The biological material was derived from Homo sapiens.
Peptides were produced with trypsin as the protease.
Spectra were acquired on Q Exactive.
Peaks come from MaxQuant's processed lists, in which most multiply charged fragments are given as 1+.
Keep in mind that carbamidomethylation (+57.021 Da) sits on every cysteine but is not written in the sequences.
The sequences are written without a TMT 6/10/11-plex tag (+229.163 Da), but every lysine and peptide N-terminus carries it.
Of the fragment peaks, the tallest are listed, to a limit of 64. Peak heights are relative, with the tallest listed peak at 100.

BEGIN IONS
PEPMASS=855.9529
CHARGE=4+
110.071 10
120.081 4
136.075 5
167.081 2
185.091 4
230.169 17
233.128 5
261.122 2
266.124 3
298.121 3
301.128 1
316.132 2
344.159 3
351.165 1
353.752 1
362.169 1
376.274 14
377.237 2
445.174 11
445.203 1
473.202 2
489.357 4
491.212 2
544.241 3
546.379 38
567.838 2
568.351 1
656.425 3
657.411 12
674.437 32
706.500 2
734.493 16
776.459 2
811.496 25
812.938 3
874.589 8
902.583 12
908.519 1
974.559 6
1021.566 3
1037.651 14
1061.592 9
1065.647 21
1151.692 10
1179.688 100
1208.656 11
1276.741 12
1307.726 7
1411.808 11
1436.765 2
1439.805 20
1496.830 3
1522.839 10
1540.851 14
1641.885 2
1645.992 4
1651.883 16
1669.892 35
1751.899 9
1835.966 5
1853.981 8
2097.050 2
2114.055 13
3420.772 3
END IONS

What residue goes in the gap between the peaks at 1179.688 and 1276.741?
Observed 97.053, residue mass 97.053, matched to proline (P).

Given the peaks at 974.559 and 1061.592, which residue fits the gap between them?
For a gap of 87.033, the match is serine (S), with residue mass 87.032.

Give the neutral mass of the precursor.
Computed: 3419.782 Da. Method: (m/z − 1.00728) × 4.

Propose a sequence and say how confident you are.
FKPAYNPYTEPSMEVFSYHQGLK
Confidence: very strong

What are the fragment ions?
H immonium 110.071; F immonium 120.081; Y immonium 136.075; internal PS-H2O 167.081; internal PS 185.091; whole tag 230.169; internal PY-CO 233.128; internal PY 261.122; internal HQ 266.124; internal PSM-H2O 298.121; internal YH 301.128; internal PSM 316.132; internal PYT-H2O 344.159; internal PYT 362.169; y1 376.274; b1 377.237; internal EPSM 445.174; y2 489.357; internal PYTE 491.212; internal PSMEV 544.241; y3 546.379; y4-H2O 656.425; y4-NH3 657.411; y4 674.437; a2 706.500; b2 734.493; y5 811.496; a4 874.589; b4 902.583; y6 974.559; a5 1037.651; y7 1061.592; b5 1065.647; a6 1151.692; b6 1179.688; y8 1208.656; b7 1276.741; y9 1307.726; a8 1411.808; y10 1436.765; b8 1439.805; b9-H2O 1522.839; b9 1540.851; b10-H2O 1651.883; b10 1669.892; y13 1751.899; b12-H2O 1835.966; b12 1853.981; b14-NH3 2097.050; b14 2114.055; precursor 3420.772

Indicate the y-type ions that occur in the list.
y1, y2, y3, y4, y5, y6, y7, y8, y9, y10 and y13.

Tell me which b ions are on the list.
b1, b2, b4, b5, b6, b7, b8, b9, b10, b12 and b14.

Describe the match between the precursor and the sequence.
Referenced to the computed m/z of 855.9531, the error is -0.2 ppm.